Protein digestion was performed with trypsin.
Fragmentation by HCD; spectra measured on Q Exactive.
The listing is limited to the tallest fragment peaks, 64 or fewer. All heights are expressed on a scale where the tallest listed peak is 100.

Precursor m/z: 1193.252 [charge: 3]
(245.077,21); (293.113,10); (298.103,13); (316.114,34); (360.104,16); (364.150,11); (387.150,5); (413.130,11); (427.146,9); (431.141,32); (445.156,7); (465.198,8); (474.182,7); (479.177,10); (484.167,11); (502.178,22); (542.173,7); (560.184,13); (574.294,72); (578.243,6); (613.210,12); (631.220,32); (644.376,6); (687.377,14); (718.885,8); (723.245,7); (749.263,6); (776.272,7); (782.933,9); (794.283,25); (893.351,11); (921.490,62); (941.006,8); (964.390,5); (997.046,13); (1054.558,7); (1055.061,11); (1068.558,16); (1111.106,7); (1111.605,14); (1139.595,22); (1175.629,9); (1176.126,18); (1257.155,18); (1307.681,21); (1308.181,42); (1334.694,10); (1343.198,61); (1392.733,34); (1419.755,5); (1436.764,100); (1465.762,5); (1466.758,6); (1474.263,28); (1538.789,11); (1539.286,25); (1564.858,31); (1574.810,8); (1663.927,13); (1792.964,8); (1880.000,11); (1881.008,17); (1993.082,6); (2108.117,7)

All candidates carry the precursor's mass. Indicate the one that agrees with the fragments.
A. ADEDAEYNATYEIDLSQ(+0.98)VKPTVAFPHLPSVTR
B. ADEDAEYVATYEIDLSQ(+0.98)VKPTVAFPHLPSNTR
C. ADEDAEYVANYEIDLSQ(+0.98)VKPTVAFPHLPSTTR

(B)

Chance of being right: 98%
Fragment assignments: {"245.077": "int(DE)", "293.113": "int(EY)", "298.103": "b3-H2O", "316.114": "b3", "360.104": "int(DED)", "364.150": "int(AEY)", "413.130": "b4-H2O", "431.141": "b4", "445.156": "int(EDAE)", "465.198": "int(ATYE)", "474.182": "a5", "479.177": "int(DAEY)", "484.167": "b5-H2O", "502.178": "b5", "574.294": "y5", "613.210": "b6-H2O", "631.220": "b6", "687.377": "y6", "718.885": "y13²⁺", "776.272": "b7-H2O", "782.933": "y14²⁺", "794.283": "b7", "893.351": "b8", "921.490": "y8", "964.390": "b9", "997.046": "y18²⁺", "1054.558": "y19²⁺", "1055.061": "y19²⁺ 13C", "1068.558": "y9", "1111.106": "y20²⁺", "1111.605": "y20²⁺ 13C", "1139.595": "y10", "1175.629": "y21²⁺", "1176.126": "y21²⁺ 13C", "1257.155": "y22²⁺", "1307.681": "y23²⁺", "1308.181": "y23²⁺ 13C", "1334.694": "y24-NH3²⁺", "1343.198": "y24²⁺", "1392.733": "y25²⁺", "1436.764": "y13", "1465.762": "y26-NH3²⁺", "1474.263": "y26²⁺", "1538.789": "y27²⁺", "1539.286": "y27²⁺ 13C", "1564.858": "y14", "1663.927": "y15", "1792.964": "y16", "1880.000": "y17", "1881.008": "y17 13C", "1993.082": "y18", "2108.117": "y19"}